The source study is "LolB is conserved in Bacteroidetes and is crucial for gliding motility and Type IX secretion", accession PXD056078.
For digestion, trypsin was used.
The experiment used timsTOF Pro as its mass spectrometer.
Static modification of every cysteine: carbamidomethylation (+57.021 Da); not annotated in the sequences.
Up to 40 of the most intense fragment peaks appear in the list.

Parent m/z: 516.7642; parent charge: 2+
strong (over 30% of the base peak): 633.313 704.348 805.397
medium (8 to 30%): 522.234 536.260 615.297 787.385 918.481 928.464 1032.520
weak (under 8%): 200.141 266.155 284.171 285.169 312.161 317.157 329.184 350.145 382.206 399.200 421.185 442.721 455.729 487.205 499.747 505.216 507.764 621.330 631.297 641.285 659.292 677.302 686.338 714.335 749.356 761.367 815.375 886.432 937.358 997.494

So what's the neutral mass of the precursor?
Multiplying (m/z − 1.00728) by 2 gives a neutral mass of 1031.514 Da.

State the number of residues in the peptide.
It contains 9 residues.

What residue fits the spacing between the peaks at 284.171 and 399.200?
It works out to 115.029, which fits aspartate (D) (residue mass 115.027).

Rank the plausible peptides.
1) NITAPHDHK (prob. 0.99)

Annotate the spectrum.
284.171 [y2] | 399.200 [y3] | 536.260 [y4] | 633.313 [y5] | 317.157 [y5²⁺] | 704.348 [y6] | 805.397 [y7] | 918.481 [y8] | 329.184 [b3] | 749.356 [b7] | 886.432 [b8] | 615.297 [y5-H2O] | 686.338 [y6-H2O] | 787.385 [y7-H2O] | 312.161 [b3-NH3] | 382.206 [b4-H2O] | 200.141 [a2] | 507.764 [prec-H2O²⁺] | 1032.520 [prec] | 350.145 [int PHD] | 421.185 [int APHD] | 487.205 [int PHDH]

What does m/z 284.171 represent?
The annotation at m/z 284.171 is y2, which stands for the last 2 residues (HK), charge 1+.

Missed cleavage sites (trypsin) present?
Missed cleavages: none.